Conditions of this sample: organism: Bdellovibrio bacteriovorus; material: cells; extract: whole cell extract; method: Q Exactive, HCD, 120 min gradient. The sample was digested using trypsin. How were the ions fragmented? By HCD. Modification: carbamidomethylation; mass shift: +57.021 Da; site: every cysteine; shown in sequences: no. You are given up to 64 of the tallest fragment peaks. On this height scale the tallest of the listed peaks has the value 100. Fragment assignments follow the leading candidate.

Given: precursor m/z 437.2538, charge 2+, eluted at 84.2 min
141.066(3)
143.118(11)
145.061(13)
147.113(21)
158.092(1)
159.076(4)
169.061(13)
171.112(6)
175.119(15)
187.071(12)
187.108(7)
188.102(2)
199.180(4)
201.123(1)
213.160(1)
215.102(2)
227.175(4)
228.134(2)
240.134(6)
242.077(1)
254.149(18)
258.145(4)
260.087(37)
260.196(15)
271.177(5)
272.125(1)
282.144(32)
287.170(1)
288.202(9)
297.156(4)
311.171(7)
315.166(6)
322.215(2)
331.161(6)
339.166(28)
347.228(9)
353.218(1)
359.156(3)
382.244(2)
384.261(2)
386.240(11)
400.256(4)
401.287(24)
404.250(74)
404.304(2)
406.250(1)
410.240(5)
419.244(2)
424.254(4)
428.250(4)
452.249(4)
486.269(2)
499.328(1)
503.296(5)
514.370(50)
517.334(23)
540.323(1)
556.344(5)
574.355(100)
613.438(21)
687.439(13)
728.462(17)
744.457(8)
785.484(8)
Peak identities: {"y1 +K": 147.11, "y2 +L": 260.20, "y3 +S": 347.23, "y4 +G": 404.25, "y5 +L": 517.33, "y6 +G": 574.36, "y7 +L": 687.44, "y8 +G": 744.46, "b2 +EG": 187.07, "y4-H2O": 386.24, "y5-H2O": 499.33, "y6-H2O": 556.34, "b2-H2O": 169.06, "b3-H2O": 282.14, "b4-H2O": 339.17, "b5-H2O": 452.25, "a2": 159.08, "p-H2O 2+": 428.25, "internal GL-CO": 143.12, "internal GS": 145.06, "internal GL": 171.11, "internal SL": 201.12, "internal GLG": 228.13, "internal LGS-H2O": 240.13, "internal LGS": 258.15, "internal GLGS": 315.17}
Ranked matches:
  EGLGLGSLK | 0.99
Modifications: none
Monoisotopic mass: 872.4967 Da
Error: -4.2 ppm
Observed mass: 872.493 Da